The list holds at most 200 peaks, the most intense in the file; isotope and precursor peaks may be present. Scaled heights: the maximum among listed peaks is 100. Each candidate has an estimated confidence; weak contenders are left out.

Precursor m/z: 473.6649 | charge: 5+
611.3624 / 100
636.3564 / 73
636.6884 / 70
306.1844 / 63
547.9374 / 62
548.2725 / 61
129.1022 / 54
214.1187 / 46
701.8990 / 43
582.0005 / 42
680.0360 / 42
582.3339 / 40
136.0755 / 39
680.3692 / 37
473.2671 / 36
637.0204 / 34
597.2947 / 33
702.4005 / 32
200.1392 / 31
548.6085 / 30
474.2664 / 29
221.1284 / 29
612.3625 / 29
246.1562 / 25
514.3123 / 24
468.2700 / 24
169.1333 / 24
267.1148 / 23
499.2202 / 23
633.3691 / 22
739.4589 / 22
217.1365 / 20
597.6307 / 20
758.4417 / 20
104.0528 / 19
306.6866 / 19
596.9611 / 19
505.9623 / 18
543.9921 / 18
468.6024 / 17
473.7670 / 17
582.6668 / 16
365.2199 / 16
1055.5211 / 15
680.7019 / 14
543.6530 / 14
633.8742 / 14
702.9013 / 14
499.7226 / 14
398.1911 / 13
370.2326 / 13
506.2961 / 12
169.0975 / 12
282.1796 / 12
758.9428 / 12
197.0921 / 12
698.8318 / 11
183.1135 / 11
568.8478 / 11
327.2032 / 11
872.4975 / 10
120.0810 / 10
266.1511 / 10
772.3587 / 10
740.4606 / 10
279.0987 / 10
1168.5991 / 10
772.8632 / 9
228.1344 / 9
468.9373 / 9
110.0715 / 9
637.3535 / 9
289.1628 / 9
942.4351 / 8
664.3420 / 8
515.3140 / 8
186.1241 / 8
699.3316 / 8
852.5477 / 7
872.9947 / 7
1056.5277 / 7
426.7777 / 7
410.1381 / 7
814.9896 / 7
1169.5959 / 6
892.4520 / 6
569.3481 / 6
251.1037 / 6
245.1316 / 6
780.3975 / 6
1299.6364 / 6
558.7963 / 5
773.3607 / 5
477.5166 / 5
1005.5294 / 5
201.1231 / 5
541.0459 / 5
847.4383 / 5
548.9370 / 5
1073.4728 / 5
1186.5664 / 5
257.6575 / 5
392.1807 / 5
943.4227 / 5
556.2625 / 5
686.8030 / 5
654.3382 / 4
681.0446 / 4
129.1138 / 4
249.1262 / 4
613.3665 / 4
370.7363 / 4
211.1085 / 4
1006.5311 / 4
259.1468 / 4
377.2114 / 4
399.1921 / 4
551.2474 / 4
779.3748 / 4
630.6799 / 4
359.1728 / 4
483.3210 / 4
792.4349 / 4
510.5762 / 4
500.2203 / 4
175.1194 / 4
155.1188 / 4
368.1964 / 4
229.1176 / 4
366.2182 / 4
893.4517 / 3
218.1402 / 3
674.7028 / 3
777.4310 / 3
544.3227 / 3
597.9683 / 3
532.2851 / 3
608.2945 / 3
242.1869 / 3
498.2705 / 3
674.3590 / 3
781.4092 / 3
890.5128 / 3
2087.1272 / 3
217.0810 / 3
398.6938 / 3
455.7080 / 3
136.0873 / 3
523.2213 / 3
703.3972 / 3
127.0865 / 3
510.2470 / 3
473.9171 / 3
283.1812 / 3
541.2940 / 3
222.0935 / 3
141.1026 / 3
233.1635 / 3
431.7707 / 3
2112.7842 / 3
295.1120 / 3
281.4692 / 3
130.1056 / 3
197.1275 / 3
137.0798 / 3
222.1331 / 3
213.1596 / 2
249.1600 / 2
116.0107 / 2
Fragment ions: 175.1194 (y1 +R); 289.1628 (y3 +GG); 514.3123 (y5 +PK); 257.6575 (y5^2); 611.3624 (y6 +P); 306.1844 (y6^2); 739.4589 (y7 +K); 370.2326 (y7^2); 852.5477 (y8 +I); 426.7777 (y8^2); 483.3210 (y9^2 +I); 568.8478 (y11^2 +GN); 633.3691 (y12^2 +E); 701.8990 (y13^2 +H); 468.2700 (y13^3); 758.4417 (y14^2 +L); 505.9623 (y14^3); 814.9896 (y15^2 +I); 543.6530 (y15^3); 872.4975 (y16^2 +D); 582.0005 (y16^3); 636.3564 (y17^3 +Y); 680.0360 (y18^3 +M); 214.1187 (b2 +VN); 327.2032 (b3 +L); 197.0921 (b2-NH3); 186.1241 (a2); 200.1392 (internal-NL-CO); 201.1231 (internal-DI-CO); 217.1365 (internal-LM-CO); 228.1344 (internal-NL); 229.1176 (internal-DI); 242.1869 (internal-IK); 245.1316 (internal-LM); 251.1037 (internal-YD-CO); 267.1148 (internal-MY-CO); 279.0987 (internal-YD); 295.1120 (internal-MY); 359.1728 (internal-NLM); 392.1807 (internal-YDI); 410.1381 (internal-MYD); 523.2213 (internal-LMYD); 104.0528 (immonium M); 110.0715 (immonium H); 129.1138 (immonium R); 136.0755 (immonium Y); 137.0798 (immonium Y isotope); 218.1402 (internal-LM-CO isotope); 306.6866 (y6^2 isotope); 370.7363 (y7^2 isotope); 468.6024 (y13^3 isotope); 468.9373 (y13^3 2nd isotope); 506.2961 (y14^3 isotope); 515.3140 (y5 isotope); 543.9921 (y15^3 isotope); 544.3227 (y15^3 2nd isotope); 569.3481 (y11^2 isotope); 582.3339 (y16^3 isotope); 582.6668 (y16^3 2nd isotope); 612.3625 (y6 isotope); 613.3665 (y6 2nd isotope); 633.8742 (y12^2 isotope); 636.6884 (y17^3 isotope); 637.0204 (y17^3 2nd isotope); 637.3535 (y17^3 3rd isotope); 680.3692 (y18^3 isotope); 680.7019 (y18^3 2nd isotope); 702.4005 (y13^2 isotope); 702.9013 (y13^2 2nd isotope); 703.3972 (y13^2 3rd isotope); 740.4606 (y7 isotope); 758.9428 (y14^2 isotope); 872.9947 (y16^2 isotope)
Best match: VNLMYDILHEGNIIKPPKGGR
Confidence in the match: almost certain, 99%
Modified residues: none
Elemental formula: C106H174N30O29S
Monoisotopic mass: 2363.2784 Da
Precursor mass error: +4.1 ppm
Share of listed intensity explained: 60%
From protein: site-specific DNA-methyltransferase (adenine-specific) (Amuc_1521, B2ULF5)
Location: 303-323
Organism: Akkermansia muciniphila
Neutral mass: 2363.288 Da
Order taken from the database: V1-N2, G11-N12, P17-K18

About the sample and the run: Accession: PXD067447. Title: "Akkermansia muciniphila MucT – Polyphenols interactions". The sample was obtained from Akkermansia muciniphila ATCC BAA-835. Sample conditions: strain: MucT (ATCC BAA-835); material: cells; medium: basal medium; treatment: vehicle control; time: 21 h. Protease used: trypsin. Precursors were fragmented using HCD; instrument: Orbitrap Exploris 480.